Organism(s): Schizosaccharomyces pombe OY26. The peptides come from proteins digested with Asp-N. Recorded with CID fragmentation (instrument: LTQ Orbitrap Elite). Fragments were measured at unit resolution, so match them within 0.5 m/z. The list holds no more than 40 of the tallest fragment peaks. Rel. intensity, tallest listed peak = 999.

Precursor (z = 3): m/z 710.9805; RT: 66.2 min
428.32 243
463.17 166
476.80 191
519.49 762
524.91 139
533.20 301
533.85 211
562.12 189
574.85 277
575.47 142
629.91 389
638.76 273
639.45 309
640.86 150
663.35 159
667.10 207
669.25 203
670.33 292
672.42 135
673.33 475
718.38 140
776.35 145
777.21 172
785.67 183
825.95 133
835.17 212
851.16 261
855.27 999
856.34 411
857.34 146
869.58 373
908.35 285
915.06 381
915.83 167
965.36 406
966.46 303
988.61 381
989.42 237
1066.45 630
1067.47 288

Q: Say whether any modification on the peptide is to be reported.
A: Yes, as follows: carbamidomethylation on C17.

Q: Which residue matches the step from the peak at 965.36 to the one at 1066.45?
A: The distance between the peaks is 101.09, which fits the residue mass of threonine (T), 101.05.

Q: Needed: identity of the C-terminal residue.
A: H (histidine).

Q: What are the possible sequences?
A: DSNNMRHPLTGGGMTVC(+57.02)FH
Probability: 0.99

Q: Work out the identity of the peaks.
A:
b7²⁺ 428.32
y3 463.17
b8²⁺ 476.80
b9²⁺ 533.20
y10²⁺ 533.85
b5 or y4 562.12
b10-H2O²⁺ 574.85
y12²⁺ 638.76
b12²⁺ 640.86
y5 663.35
b13²⁺ 669.25
b6 718.38
y14²⁺ or b15²⁺ 785.67
b16-H2O²⁺ 825.95
b16²⁺ 835.17
b7 855.27
b7 M+1 856.34
y8 908.35
b17²⁺ 915.06
y9 965.36
y9 M+1 966.46
b18²⁺ 988.61
y10 1066.45
y10 M+1 1067.47

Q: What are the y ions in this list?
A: y3, y5, y8, y9, y10 and y12.